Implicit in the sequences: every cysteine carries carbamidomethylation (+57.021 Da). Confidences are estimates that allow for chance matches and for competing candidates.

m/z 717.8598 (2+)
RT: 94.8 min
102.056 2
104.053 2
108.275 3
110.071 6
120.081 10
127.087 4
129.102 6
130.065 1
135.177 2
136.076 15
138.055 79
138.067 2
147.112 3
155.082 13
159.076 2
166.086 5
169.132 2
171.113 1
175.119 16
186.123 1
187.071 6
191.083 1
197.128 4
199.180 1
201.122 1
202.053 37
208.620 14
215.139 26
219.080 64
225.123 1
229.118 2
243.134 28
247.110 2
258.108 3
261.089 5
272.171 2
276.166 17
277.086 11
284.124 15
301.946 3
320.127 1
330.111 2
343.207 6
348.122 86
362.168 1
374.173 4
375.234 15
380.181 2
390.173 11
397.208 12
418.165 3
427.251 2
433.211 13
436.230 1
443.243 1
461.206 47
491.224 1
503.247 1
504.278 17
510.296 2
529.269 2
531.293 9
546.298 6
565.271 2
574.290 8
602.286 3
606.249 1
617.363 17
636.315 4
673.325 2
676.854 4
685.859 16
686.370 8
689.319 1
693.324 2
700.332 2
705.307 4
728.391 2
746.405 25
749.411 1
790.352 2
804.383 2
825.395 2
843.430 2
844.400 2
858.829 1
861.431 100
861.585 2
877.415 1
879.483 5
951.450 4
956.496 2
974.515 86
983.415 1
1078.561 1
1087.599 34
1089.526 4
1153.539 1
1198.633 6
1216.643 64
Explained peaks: 102.056 -> E immonium, 104.053 -> M immonium, 155.082 -> b2-CH4SO, 175.119 -> y1, 191.083 -> a2, 201.122 -> internal VT, 215.139 -> internal EL-CO, 219.080 -> b2, 225.123 -> internal EL-H2O, 229.118 -> internal ID, 243.134 -> internal EL, 276.166 -> y2, 277.086 -> internal M[Oxidation]E, 284.124 -> b3-CH4SO, 320.127 -> a3, 330.111 -> b3-H2O, 348.122 -> b3, 375.234 -> y3, 390.173 -> internal M[Oxidation]EL, 397.208 -> b4-CH4SO, 433.211 -> a4, 461.206 -> b4, 504.278 -> y4, 510.296 -> b5-CH4SO, 546.298 -> a5, 574.290 -> b5, 617.363 -> y5, 685.859 -> precursor-CH4SO^2+, 689.319 -> b6, 728.391 -> y6-H2O, 746.405 -> y6, 844.400 -> y7-NH3, 861.431 -> y7, 956.496 -> y8-H2O, 974.515 -> y8, 1087.599 -> y9, 1198.633 -> y10-H2O, 1216.643 -> y10
Possible sequences:
#1 AM[Oxidation]ELIDELEVTR, probability 0.99
Molecular formula: C60H103N15O23S
Theoretical neutral mass: 1433.7072 Da
Precursor mass error: -1.5 ppm
Matched intensity: 71%
Backbone bonds with an ion: 10 of 11
Stretches of unproven order: A1-M2

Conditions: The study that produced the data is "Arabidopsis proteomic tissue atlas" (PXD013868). Species sampled: Arabidopsis thaliana. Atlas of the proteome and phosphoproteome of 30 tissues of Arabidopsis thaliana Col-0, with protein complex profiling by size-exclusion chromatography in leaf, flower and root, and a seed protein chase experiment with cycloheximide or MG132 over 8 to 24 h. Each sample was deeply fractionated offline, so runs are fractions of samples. Sample details: strain: Columbia-0; genotype: wild type. Proteins were digested with trypsin. Instrument: Q Exactive HF (fragmentation by HCD).